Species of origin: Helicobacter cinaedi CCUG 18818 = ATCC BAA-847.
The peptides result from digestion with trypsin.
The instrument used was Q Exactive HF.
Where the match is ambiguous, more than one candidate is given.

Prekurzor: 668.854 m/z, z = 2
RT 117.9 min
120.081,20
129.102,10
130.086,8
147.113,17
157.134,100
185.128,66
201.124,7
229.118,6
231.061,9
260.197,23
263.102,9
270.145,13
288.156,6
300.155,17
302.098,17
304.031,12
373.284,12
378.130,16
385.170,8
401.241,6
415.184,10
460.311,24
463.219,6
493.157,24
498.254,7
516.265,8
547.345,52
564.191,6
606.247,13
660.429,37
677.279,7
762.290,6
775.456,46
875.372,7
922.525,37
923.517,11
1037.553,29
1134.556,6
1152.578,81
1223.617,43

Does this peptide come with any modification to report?
Negative.

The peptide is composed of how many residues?
Residue count: 12.

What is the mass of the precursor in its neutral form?
The neutral mass is 1335.693 Da, from (m/z − 1.00728) × 2.

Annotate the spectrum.
y1 +K: 147.113
y2 +L: 260.197
y3 +L: 373.284
y4 +S: 460.311
y5 +S: 547.345
y6 +I: 660.429
y7 +D: 775.456
y8 +F: 922.525
y9 +D: 1037.553
y10 +D: 1152.578
y11 +A: 1223.617
b2 +LA: 185.128
b3 +D: 300.155
b4 +D: 415.184
b6 +FD: 677.279
y1-H2O: 129.102
y1-NH3: 130.086
a2: 157.134
internal IS: 201.124
internal DI: 229.118
internal DD: 231.061
internal DF: 263.102
internal ISS-H2O: 270.145
internal ISS: 288.156
internal ADD: 302.098
internal DDF: 378.130
internal ISSL: 401.241
internal FDIS: 463.219
internal DDFD: 493.157
F immonium: 120.081

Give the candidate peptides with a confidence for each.
LADDFDISSLLK, probability 99%